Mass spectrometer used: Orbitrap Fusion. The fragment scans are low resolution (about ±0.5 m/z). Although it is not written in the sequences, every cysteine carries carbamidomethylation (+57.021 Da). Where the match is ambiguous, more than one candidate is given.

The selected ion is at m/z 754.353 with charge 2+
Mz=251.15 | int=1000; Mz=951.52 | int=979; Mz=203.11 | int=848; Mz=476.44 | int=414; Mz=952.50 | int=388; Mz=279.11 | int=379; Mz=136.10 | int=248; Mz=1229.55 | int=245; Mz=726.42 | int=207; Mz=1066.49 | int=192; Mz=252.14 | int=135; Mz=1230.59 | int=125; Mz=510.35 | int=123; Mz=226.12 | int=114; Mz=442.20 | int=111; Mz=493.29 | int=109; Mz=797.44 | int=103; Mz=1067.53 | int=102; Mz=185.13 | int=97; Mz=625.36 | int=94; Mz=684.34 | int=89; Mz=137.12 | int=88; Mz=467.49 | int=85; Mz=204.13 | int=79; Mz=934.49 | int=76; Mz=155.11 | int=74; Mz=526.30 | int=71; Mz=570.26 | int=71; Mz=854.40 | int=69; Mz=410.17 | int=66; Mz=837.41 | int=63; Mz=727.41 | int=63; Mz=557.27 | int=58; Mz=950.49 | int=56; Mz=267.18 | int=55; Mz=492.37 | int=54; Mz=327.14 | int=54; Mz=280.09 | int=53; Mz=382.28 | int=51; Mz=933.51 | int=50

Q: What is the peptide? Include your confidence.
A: FMYDPQTDQNIK[Label:13C(6)15N(2)]
Match confidence: very strong

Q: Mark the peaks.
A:
y1 155.11
y3 382.28
y4 510.35
y5 625.36
y6 726.42
y7 854.40
y8 951.52
y8^2+ 476.44
y9 1066.49
y10 1229.55
b2 279.11
b3 442.20
b4 557.27
y4-H2O 492.37
y4-NH3 493.29
y7-NH3 837.41
y8-H2O 933.51
y8-NH3 934.49
y8-H2O^2+ 467.49
a2 251.15
imm. Y 136.10
y6 13C 727.41
y8 13C 952.50
y9 13C 1067.53
y10 13C 1230.59

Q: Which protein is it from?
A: Ubiquitin carboxyl-terminal hydrolase 7 (USP7, Q93009), residues 409 to 420.

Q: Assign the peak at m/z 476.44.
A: The ion y8^2+ gives the peak at m/z 476.44; it corresponds to the last 8 residues (PQTDQNIK), charge 2+.

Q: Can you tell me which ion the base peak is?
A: Ion: a2. m/z: 251.15. Corresponds to the first 2 residues (FM), charge 1+, minus CO.